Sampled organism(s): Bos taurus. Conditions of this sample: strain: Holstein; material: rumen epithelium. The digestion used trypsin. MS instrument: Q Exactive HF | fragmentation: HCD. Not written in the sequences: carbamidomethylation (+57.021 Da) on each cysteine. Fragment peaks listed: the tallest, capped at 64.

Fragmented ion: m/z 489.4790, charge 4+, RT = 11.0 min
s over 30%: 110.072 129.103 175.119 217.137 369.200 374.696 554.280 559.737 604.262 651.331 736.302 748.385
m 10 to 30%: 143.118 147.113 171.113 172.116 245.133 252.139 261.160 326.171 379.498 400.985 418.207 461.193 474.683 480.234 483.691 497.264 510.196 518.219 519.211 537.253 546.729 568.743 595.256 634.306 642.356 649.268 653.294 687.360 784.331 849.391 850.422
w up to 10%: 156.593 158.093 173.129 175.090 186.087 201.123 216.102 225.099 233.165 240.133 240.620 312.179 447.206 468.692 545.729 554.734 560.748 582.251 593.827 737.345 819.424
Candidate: VASHEEMHNTAPPGQGHR
Estimated probability: 99%
Could also be: none close
Molecular formula: C80H123N29O27S
Precursor error: +0.3 ppm
Cleavages seen: 14 of 17
Source protein: Protein S100-A9 (S100A9, P28783)
Measured neutral mass: 1953.887 Da
Cleavage: one end was not made by the enzyme
Annotation: 651.331 (y6) | 554.280 (y5) | 175.119 (y1) | 748.385 (y7) | 369.200 (y3) | 110.072 (H immonium) | 559.737 (b10-H2O++) | 374.696 (y7++) | 604.262 (b11++) | 568.743 (b10++) | 595.256 (b11-H2O++) | 497.264 (y4) | 518.219 (b9++) | 171.113 (b2) | 634.306 (y6-NH3) | 326.171 (y6++) | 143.118 (a2) | 461.193 (b8++) | 849.391 (y15++) | 537.253 (y5-NH3) | 379.498 (b10+++) | 653.294 (b6) | 784.331 (b7) | 480.234 (y4-NH3) | 225.099 (internal SH) | 186.087 (internal GQ) | 240.620 (y4-NH3++) | 819.424 (y8) | 240.133 (b3-H2O) | 312.179 (y2) | 158.093 (y1-NH3) | 156.593 (y2++)